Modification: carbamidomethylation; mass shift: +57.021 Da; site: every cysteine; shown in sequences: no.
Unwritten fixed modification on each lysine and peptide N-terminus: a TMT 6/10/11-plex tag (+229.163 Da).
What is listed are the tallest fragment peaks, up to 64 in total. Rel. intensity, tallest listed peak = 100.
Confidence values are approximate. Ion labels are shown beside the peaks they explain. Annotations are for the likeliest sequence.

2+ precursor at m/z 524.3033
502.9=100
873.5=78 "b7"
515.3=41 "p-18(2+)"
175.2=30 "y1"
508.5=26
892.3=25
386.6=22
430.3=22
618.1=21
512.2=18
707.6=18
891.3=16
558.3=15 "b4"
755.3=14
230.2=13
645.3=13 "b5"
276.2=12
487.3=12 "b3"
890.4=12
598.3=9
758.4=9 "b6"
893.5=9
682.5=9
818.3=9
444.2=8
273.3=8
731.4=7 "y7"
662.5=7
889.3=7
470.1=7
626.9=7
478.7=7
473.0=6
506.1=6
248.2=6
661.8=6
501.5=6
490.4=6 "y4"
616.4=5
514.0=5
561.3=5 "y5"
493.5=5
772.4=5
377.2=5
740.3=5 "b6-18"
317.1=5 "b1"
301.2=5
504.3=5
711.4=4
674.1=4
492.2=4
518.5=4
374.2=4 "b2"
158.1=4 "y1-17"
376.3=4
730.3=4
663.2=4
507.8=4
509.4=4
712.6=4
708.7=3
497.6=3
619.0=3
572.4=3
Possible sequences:
1. SGLASLDR - 0.99
Modified residues: only the fixed ones
Bonds covered: 7 of 7
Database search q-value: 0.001
Source protein: Uncharacterized protein (PAPYR_3099, A0ABQ8UUS4)
Position in protein: 168-175
Species: Paratrimastix pyriformis
Observed mass: 1046.592 Da

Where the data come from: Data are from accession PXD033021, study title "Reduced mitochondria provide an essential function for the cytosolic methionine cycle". The sample derives from Paratrimastix pyriformis. Experimental condition: material: cells; tmt channels: differential centrifugation subcellular fractions (LOPIT). The peptides come from proteins digested with trypsin. Instrument = Orbitrap Fusion; fragmentation = CID. Low-resolution MS/MS; allow 0.5 m/z on fragment masses.